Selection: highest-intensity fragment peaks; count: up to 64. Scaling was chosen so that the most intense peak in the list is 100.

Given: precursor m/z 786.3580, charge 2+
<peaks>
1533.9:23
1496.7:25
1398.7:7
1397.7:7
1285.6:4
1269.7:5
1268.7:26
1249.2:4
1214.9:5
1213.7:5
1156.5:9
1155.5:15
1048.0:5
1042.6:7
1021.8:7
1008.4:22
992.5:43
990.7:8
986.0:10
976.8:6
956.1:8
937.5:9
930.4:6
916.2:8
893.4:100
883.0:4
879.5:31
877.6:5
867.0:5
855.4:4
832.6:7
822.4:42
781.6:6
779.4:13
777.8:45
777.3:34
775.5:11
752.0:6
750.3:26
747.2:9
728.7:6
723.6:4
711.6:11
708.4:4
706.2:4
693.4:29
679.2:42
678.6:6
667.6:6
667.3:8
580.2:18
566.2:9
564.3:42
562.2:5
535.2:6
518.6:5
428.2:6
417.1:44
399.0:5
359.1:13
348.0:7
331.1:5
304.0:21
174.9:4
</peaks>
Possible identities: {"MGLDYVAEEFIER": "99%"}
Modifications: none
Elemental formula: C70H106N16O23S
Explained intensity: 61%
Bonds covered: 8 of 12
From protein: BamB1: aldehyde:ferredoxin oxidoreductase (bamB1, K0N372)
Protein's organism: Desulfobacula toluolica
Measured neutral mass: 1570.701 Da
Ions assigned:
mz,ion
304.0,y2
417.1,b4
562.2,b5-H2O
564.3,y4
580.2,b5
679.2,b6
693.4,y5
750.3,b7
777.3,parent-H2O 2+
822.4,y6
879.5,b8
893.4,y7
992.5,y8
1008.4,b9
1155.5,y9
1156.5,y9 13C
1268.7,b11
1269.7,b11 13C
1397.7,b12
1398.7,b12 13C

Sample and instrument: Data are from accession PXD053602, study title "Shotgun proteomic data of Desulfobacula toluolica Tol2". The sample analysed here came from Desulfobacula toluolica Tol2. Sample details: strain: Tol2; material: cells. Enzyme used for proteolysis: trypsin. The experiment used Bruker Daltonics amaZon series as its mass spectrometer. Low-resolution MS/MS; allow 0.5 m/z on fragment masses.